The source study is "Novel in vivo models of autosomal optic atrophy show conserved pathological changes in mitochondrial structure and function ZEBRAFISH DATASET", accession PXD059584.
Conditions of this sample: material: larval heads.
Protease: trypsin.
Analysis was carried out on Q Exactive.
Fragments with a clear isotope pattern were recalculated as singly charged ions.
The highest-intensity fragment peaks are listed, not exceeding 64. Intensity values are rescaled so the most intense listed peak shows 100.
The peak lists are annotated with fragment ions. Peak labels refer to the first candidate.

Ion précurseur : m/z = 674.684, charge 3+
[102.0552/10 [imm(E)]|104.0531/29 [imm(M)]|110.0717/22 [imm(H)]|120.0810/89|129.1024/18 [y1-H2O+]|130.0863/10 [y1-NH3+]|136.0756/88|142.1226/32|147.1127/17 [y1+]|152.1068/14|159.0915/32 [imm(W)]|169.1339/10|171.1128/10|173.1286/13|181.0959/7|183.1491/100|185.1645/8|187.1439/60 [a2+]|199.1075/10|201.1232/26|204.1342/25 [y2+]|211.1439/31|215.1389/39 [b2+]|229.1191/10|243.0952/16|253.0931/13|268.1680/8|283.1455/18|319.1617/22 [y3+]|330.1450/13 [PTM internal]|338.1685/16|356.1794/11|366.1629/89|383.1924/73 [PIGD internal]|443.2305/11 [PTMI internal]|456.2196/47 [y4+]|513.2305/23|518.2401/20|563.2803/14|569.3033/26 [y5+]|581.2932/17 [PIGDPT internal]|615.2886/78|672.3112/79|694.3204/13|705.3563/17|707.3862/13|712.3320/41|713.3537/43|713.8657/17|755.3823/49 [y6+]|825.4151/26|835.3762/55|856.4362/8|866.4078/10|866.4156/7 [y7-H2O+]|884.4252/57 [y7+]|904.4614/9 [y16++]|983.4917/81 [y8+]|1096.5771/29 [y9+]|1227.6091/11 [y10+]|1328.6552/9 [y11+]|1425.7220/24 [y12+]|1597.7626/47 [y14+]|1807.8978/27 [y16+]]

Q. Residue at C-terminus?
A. The residue is lysine (K).

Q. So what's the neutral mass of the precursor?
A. Applying (m/z − 1.00728) × 3 yields 2021.030 Da.

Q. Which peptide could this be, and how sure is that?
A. LTPIGDPTMIVEWLHDGK
How sure: 99%

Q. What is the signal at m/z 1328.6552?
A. The m/z 1328.6552 peak is y11+, meaning the last 11 residues (TMIVEWLHDGK), charge 1+.

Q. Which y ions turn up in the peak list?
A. y1, y2, y3, y4, y5, y6, y7, y8, y9, y10, y11, y12, y14 and y16.